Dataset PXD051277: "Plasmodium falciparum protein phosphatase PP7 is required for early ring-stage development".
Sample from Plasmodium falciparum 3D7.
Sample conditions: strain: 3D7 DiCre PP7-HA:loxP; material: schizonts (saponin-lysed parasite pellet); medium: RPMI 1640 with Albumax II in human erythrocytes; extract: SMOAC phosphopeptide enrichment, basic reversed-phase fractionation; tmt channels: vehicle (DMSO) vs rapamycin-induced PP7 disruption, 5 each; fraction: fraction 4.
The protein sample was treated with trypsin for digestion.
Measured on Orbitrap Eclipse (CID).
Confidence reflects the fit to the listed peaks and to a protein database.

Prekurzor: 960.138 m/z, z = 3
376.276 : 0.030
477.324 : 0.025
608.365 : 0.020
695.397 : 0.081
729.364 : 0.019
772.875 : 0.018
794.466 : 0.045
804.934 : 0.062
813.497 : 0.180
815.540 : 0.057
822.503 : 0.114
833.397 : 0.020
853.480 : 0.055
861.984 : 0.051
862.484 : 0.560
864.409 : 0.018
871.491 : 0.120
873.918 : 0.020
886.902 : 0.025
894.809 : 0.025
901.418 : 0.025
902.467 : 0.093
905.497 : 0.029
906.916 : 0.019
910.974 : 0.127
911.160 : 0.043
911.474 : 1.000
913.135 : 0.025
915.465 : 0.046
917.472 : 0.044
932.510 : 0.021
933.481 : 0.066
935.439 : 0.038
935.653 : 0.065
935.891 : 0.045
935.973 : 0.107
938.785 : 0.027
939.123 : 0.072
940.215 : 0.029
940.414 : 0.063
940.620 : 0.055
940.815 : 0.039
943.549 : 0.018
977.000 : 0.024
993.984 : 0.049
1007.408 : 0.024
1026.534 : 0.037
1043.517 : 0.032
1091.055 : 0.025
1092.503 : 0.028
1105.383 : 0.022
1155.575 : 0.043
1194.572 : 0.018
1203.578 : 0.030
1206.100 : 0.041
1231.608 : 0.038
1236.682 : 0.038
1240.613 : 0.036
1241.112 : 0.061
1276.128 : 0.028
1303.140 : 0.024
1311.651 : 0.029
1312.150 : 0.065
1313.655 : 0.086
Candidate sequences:
* (tmt)-AS(ph)TEEVSQERSENSIQVSMTK(tmt) - likely, 75%
* (tmt)-AST(ph)EEVSQERSENSIQVSMTK(tmt) - unlikely, 20%
Source protein: Endonuclease ALBA3 (ALBA3, Q8IJX8)
Residues: 2-22
Labelled peaks for the first candidate:
| m/z | ion |
|---|---|
| 376.276 | y1 |
| 477.324 | y2 |
| 608.365 | y3 |
| 695.397 | y4 |
| 794.466 | y5 |
| 1236.682 | y9 |
| 804.934 | y12(2+) |
| 933.481 | y14(2+) |
| 977.000 | y15(2+) |
| 1026.534 | y16(2+) |
| 1091.055 | y17(2+) |
| 1155.575 | y18(2+) |
| 1206.100 | y19(2+) |
| 1092.503 | b17(2+) |
| 905.497 | y6-NH3 |
| 1240.613 | y20-H3PO4(2+) |
| 729.364 | b5-H3PO4 |
| 915.465 | b7-H3PO4 |
| 1043.517 | b8-H3PO4 |
| 772.875 | b12-H3PO4(2+) |
| 993.984 | b16-H3PO4(2+) |
| 1241.112 | y20-H3PO4(2+) M+1 |